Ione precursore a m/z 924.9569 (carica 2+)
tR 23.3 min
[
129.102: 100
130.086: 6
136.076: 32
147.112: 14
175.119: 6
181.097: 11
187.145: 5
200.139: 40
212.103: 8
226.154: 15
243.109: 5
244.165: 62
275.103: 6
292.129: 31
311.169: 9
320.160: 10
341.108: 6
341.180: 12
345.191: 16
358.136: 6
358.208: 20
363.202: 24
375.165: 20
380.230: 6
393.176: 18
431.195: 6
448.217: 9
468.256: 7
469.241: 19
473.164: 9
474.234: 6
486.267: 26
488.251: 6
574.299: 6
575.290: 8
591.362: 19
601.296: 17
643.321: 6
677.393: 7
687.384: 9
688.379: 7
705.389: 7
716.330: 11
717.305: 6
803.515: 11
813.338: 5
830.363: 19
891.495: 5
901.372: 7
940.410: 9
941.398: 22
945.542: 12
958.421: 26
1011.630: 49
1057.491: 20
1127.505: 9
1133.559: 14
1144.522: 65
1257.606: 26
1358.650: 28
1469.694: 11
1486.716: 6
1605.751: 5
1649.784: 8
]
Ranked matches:
* AKYQTISVQNDDQNPK (0.99)
Monoisotopic mass: 1847.9014 Da
Protein: AMP deaminase (AMD1, P15274)
Protein positions: 204-219
Taxon: Saccharomyces cerevisiae
Order not shown by the fragments: A1-K2, N10-D11
Marked peaks: 129.102 -> y1-H2O, 130.086 -> y1-NH3, 136.076 -> Imm-Y, 147.112 -> y1, 200.139 -> b2, 212.103 -> int(NP), 226.154 -> y2-H2O, 243.109 -> int(QN), 244.165 -> y2, 292.129 -> int(YQ), 341.180 -> y3-NH3, 345.191 -> b3-H2O, 358.136 -> int(QND), 358.208 -> y3, 363.202 -> b3, 375.165 -> int(YQT-H2O), 393.176 -> int(YQT), 468.256 -> y4-H2O, 469.241 -> y4-NH3, 473.164 -> int(QNDD), 474.234 -> b4-NH3, 486.267 -> y4, 574.299 -> b5-H2O, 601.296 -> y5, 677.393 -> a6, 687.384 -> b6-H2O, 705.389 -> b6, 813.338 -> y7-NH3, 830.363 -> y7, 891.495 -> b8, 940.410 -> y8-H2O, 941.398 -> y8-NH3, 958.421 -> y8, 1057.491 -> y9, 1127.505 -> y10-NH3, 1144.522 -> y10, 1257.606 -> y11, 1358.650 -> y12, 1469.694 -> y13-NH3, 1486.716 -> y13, 1605.751 -> b14, 1649.784 -> y14

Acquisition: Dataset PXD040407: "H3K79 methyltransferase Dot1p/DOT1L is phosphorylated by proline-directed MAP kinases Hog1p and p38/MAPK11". Organism(s): Saccharomyces cerevisiae. Conditions of this sample: material: purified Dot1p protein (gel band). Enzymatic digestion was performed using trypsin. Instrument | Q Exactive HF.